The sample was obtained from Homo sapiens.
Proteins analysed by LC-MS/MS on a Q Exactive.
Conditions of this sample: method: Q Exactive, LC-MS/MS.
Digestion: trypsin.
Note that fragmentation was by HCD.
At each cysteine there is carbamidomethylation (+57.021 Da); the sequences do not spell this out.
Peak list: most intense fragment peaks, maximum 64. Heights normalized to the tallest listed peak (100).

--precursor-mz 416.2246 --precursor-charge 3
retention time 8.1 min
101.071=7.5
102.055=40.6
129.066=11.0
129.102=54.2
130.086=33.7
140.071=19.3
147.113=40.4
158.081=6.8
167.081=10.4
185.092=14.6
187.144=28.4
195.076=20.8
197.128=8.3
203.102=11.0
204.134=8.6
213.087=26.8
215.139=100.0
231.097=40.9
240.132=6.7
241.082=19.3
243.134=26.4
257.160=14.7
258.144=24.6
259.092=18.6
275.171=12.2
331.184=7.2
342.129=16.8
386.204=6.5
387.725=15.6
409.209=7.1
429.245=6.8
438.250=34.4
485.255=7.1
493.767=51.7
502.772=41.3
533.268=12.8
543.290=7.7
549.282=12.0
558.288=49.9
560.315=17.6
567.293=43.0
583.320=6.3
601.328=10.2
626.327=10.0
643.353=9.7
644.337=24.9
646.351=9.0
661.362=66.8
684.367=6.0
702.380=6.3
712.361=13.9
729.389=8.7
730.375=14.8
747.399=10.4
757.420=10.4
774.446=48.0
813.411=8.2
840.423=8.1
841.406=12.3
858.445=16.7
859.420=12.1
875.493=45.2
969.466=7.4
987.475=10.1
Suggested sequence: LEETLTREQK - confident
Modified residues: none; Theoretical neutral mass: 1245.6565 Da; Source protein: ATP-dependent RNA helicase DDX50 (DDX50, Q9BQ39); Residues: 126-135; Species: Homo sapiens; Order taken from the database: R7-E8
Ions assigned: immonium Q (101.071) | immonium E (102.055) | y1-H2O (129.102) | y1-NH3 (130.086) | y1 (147.113) | int(ET-CO) (203.102) | int(ET-H2O) (213.087) | a2 (215.139) | int(ET) (231.097) | int(EE-H2O) (241.082) | b2 (243.134) | y2-H2O (257.160) | y2-NH3 (258.144) | int(EE) (259.092) | y2 (275.171) | y5++ (331.184) | y3-H2O (386.204) | y6++ (387.725) | y7-H2O++ (429.245) | y7++ (438.250) | y8-H2O++ (493.767) | y8++ (502.772) | y4-NH3 (543.290) | y9-H2O++ (558.288) | y4 (560.315) | y9++ (567.293) | y5-H2O (643.353) | y5-NH3 (644.337) | y5 (661.362) | y6-NH3 (757.420) | y6 (774.446) | y7 (875.493)